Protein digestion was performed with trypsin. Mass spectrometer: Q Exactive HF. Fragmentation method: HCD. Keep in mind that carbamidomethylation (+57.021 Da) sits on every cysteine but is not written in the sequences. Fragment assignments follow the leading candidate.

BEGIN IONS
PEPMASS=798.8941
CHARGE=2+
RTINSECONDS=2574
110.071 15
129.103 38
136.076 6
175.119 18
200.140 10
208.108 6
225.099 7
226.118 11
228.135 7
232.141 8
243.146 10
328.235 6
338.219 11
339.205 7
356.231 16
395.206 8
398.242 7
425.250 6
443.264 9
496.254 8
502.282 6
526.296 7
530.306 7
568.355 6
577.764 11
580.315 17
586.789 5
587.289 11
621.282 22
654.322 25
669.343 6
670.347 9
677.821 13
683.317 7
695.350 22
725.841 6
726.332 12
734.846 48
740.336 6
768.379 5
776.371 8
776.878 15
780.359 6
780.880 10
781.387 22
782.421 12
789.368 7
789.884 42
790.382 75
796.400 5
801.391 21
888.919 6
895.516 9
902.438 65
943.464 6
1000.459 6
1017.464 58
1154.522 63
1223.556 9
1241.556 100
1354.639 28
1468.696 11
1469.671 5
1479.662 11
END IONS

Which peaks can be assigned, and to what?
y(1)+ +R 175.119, y(2)+ +G 232.141, y(3)+ +Y 395.206, y(4)+ +T 496.254, y(6)+ +GT 654.322, y(7)+ +F 801.391, y(8)+ +T 902.438, y(9)+ +D 1017.464, y(10)+ +H 1154.522, y(10)++ 577.764, y(11)+ +S 1241.556, y(11)++ 621.282, y(12)+ +I 1354.639, y(12)++ 677.821, y(13)+ +N 1468.696, y(13)++ 734.846, b(2)+ +KN 243.146, b(3)+ +I 356.231, b(4)+ +S 443.264, b(5)+ +H 580.315, b(6)+ +D 695.350, b(7)+ +T 796.400, b(8)+ +F 943.464, b(12)++ 683.317, y(11)-H2O+ 1223.556, y(13)-H2O++ 725.841, y(13)-NH3++ 726.332, b(2)-NH3+ 226.118, b(3)-H2O+ 338.219, b(3)-NH3+ 339.205, b(4)-H2O+ 425.250, a(3)+ 328.235, precursor-H2O++ 789.884, precursor-NH3++ 790.382, internal-NI-CO 200.140, internal-SH 225.099, internal-NI 228.135, Imm-H 110.071, Imm-Y 136.076

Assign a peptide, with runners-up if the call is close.
KNISHDTFGTTYGR
Confidence in the match: 99%